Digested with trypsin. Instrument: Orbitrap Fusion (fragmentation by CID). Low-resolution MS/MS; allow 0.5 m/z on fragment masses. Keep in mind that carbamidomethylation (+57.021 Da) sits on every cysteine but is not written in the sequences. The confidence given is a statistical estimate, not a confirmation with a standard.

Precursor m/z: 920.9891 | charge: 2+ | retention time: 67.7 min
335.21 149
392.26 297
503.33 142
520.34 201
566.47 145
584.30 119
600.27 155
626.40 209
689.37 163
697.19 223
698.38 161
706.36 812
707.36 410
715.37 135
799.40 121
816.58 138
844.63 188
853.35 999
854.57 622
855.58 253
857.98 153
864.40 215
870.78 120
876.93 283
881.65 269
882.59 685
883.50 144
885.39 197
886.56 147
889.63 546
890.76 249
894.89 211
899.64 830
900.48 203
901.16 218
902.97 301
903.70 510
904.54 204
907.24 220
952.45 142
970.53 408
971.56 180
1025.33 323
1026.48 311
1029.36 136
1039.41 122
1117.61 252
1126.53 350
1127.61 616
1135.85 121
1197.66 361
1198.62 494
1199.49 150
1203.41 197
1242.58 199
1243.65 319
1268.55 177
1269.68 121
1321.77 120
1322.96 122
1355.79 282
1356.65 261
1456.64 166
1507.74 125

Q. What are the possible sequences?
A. GITITSAATTAFWQGSTK
Est. probability: 0.99

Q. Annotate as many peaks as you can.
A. y7 (853.35), y6 (706.36), y6 13C (707.36), b11-H2O (970.53), y11 (1197.66), y10 (1126.53), y9 (1025.33), y4 (392.26), y13 (1355.79), y13 13C (1356.65), b12-H2O (1117.61), b8-H2O (697.19), b7-H2O (626.40), y5 (520.34), b11-H2O 13C (971.56), y12 (1268.55), y14 (1456.64), y6-NH3 (689.37), y3 (335.21), y5-NH3 (503.33), b9 (816.58), b8 (715.37), b13 13C (1322.96), y12 13C (1269.68), b13 (1321.77)

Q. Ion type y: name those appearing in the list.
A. y3, y4, y5, y6, y7, y9, y10, y11, y12, y13 and y14.

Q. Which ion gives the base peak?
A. It is y7 at m/z 853.35: the last 7 residues (FWQGSTK), charge 1+.

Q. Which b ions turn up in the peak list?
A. b8, b9 and b13.